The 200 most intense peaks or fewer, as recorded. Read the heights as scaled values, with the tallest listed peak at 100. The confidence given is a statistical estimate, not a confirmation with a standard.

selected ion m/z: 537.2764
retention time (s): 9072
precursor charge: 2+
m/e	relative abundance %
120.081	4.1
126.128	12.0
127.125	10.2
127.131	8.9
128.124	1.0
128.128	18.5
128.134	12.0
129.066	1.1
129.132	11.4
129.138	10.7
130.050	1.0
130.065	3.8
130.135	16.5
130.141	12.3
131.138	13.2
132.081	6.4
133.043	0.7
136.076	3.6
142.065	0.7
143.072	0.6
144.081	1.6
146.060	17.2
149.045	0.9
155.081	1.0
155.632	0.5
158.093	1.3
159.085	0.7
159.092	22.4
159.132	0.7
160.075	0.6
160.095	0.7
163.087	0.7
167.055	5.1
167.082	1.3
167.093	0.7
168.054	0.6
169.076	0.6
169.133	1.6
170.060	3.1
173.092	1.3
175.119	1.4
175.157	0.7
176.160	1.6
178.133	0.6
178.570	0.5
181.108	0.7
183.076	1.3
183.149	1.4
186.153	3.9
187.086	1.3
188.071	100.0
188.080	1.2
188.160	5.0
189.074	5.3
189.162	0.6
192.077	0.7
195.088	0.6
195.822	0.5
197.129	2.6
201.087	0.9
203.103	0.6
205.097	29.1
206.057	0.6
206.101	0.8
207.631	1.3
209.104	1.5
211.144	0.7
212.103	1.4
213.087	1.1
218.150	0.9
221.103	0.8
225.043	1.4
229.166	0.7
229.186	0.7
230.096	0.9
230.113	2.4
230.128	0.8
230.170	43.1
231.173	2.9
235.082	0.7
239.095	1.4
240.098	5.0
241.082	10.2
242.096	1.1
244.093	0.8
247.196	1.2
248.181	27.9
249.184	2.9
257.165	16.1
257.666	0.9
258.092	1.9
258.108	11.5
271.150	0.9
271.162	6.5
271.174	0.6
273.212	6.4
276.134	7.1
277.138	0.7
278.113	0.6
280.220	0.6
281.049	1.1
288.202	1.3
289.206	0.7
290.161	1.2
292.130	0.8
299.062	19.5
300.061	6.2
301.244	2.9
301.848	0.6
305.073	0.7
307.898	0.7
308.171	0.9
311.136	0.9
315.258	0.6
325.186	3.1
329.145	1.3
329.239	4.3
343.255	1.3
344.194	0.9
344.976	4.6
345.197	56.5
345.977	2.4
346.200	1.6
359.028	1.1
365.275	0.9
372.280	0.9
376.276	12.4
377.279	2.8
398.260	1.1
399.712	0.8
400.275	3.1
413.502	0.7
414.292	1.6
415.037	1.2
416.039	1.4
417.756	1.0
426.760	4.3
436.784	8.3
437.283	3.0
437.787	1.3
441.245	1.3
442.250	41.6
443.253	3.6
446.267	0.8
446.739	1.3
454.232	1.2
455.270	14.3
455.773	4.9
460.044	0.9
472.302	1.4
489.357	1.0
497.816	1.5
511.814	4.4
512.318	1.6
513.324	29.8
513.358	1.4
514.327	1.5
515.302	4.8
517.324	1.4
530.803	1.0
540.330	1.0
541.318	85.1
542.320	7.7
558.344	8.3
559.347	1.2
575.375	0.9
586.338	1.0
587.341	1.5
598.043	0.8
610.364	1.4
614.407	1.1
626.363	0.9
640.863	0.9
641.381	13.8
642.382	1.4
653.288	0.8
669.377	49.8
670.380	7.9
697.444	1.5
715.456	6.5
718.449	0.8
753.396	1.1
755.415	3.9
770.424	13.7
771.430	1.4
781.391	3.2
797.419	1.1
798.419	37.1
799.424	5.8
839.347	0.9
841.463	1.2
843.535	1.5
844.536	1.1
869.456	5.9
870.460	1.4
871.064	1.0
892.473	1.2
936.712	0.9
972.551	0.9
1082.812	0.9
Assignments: y1 +W at 205.097, y2 +A at 276.134, b1 +(+229.16)-D at 345.197, b2 +P at 442.250, b3 +V at 541.318, b4 +Q at 669.377, b5 +E at 798.419, b6 +A at 869.456, y1-18 at 187.086, b5-17 at 781.391, a3 at 513.324, a4 at 641.381, a5 at 770.424, a6 at 841.463, int PV-28 at 169.133, int EA-28 at 173.092, int EA-18 at 183.076, int PV at 197.129, int EA at 201.087, int QE-28 at 230.113, int QE-18 at 240.098, int QE at 258.108, int QEA-18 at 311.136, int PVQ at 325.186, int QEA at 329.145, int PVQE at 454.232, Imm-W at 159.092, whole tag at 230.170, tag reporter at 126.128, tag reporter at 127.125, tag reporter at 127.131, tag reporter at 128.124, tag reporter at 128.128, tag reporter at 128.134, tag reporter at 129.132, tag reporter at 129.138, tag reporter at 130.135, tag reporter at 130.141, tag reporter at 131.138, Imm-W 13C at 160.095, y1 13C at 206.101, whole tag 13C at 231.173, y2 13C at 277.138, b1 13C at 346.200, b2 13C at 443.253, a3 13C at 514.327, b3 13C at 542.320, a4 13C at 642.382, b4 13C at 670.380, a5 13C at 771.430, b5 13C at 799.424, b6 13C at 870.460
Proposed peptides:
- (+229.16)-DPVQEAW (confidence 0.95)
PTMs: a TMT 6/10/11-plex tag on the N-terminus
Calculated monoisotopic mass: 1072.5392 Da
Precursor error: -0.9 ppm
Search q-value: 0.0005
Observed mass: 1072.538 Da
Peptide ends: one end was not made by the enzyme

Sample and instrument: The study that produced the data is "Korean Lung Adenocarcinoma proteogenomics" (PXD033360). The analysed material came from Homo sapiens. Recorded for this sample: material: lung tissue; clinical group: never-smoker lung adenocarcinoma without EGFR or ALK alteration; extract: tryptic peptides, high-pH reversed-phase fraction, global proteome; fraction: 10. Digestion enzyme: trypsin. The measurements used Q Exactive as the mass spectrometer and HCD for fragmentation.